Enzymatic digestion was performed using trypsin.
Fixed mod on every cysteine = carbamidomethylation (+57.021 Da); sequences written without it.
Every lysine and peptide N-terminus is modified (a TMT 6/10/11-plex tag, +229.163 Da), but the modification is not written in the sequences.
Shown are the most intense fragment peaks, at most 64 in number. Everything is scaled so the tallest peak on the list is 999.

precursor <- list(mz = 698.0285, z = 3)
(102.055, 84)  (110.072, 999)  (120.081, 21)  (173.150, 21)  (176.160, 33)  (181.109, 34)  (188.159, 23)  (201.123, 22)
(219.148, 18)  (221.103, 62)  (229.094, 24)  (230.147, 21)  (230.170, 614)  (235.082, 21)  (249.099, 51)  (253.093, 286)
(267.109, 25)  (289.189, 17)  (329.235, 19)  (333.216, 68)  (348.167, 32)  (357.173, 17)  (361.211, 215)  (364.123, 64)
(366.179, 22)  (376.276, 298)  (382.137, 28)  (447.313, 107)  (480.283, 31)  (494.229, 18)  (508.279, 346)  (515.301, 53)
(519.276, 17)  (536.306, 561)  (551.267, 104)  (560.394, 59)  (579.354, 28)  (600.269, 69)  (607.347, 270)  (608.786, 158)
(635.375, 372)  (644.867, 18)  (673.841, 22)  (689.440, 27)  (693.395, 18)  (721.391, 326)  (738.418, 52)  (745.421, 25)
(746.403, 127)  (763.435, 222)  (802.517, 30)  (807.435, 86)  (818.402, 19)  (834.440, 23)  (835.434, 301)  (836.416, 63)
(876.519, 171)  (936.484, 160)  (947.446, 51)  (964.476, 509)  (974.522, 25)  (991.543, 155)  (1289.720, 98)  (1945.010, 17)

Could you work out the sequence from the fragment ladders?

Given a precursor m/z of 698.0285 and a charge of 3+, the neutral mass equals 2091.064 Da.

Reading the y ions from the C-terminus, with water plus a proton (19.018) as the start:
y1 376.276: +357.258 = K(+229.16)
y2 536.306: +160.030 = C(+57.02)
y3 635.375: +99.069 = V
y4 763.435: +128.060 = Q
y5 876.519: +113.084 = L/I
y6 991.543: +115.024 = D
Difference between MH+ and the last y ion: 1100.53 = an unread stretch

b series, read from the N-terminus, starting from a proton (1.007):
b1 361.211: +360.204 = M with the terminal +229.16
b2 508.279: +147.068 = F
b3 607.347: +99.068 = V
b4 721.391: +114.044 = N
b5 835.434: +114.043 = N
b6 964.476: +129.042 = E

Joining the ladders at b 964.476 and y 991.543: 137.06 = H

We match the spectrum to MFVNNEHDLQVCK, calculated mass 2091.065 Da. The ladders do not distinguish L from I.

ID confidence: secure, 99%
Assigned peaks:
imm. E	102.06
imm. H	110.07
imm. F	120.08
internal NN	229.09
tag ion	230.17
internal EH-18	249.10
internal HD	253.09
internal EH	267.11
a1	333.22
b1	361.21
internal EHD-18	364.12
internal HDL	366.18
y1	376.28
internal EHD	382.14
a2	480.28
b2	508.28
y2-17	519.28
y2	536.31
b7(2+)	551.27
a3	579.35
b8-17(2+)	600.27
b3	607.35
b8(2+)	608.79
y3	635.38
a4	693.40
b4	721.39
y4-18	745.42
y4-17	746.40
y4	763.44
a5	807.44
b5-17	818.40
b5	835.43
y5	876.52
a6	936.48
b6-17	947.45
b6	964.48
y6-17	974.52
y6	991.54